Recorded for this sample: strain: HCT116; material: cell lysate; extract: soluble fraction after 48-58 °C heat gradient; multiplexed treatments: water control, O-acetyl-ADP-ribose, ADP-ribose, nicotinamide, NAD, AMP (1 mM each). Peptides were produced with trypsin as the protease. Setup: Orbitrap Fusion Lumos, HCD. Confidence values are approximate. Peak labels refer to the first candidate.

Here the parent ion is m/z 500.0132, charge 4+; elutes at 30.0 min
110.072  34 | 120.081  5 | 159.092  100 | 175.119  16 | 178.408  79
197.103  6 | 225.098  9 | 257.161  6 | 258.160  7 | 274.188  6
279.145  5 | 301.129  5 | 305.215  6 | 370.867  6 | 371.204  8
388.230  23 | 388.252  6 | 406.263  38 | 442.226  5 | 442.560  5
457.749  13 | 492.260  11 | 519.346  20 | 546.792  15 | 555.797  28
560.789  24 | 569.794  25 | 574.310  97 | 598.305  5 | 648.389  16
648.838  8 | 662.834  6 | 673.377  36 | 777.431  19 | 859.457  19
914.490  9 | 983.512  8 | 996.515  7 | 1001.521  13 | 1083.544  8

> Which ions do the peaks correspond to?
ion	m/z
imm H	110.072
imm W	159.092
y1	175.119
internal HS-28	197.103
internal HS	225.098
y2-17	257.161
y2	274.188
y4-17(2+)	279.145
internal WN	301.129
cleaved tag	305.215
y3-17	371.204
y3	388.230
b1	406.263
b8(3+)	442.226
b8(3+)+i	442.560
b5(2+)	457.749
b6-18(2+)	492.260
b2	519.346
b7-18(2+)	560.789
b7(2+)	569.794
y4	574.310
b3	648.389
b8(2+)	662.834
y5	673.377
b4	777.431
y6	859.457
b5	914.490
b6-18	983.512
y7	996.515
b6	1001.521
y8	1083.544

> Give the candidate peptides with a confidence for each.
1) [TMTpro]-TLEEHSHWVWNVR (99%)

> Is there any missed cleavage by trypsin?
None were missed.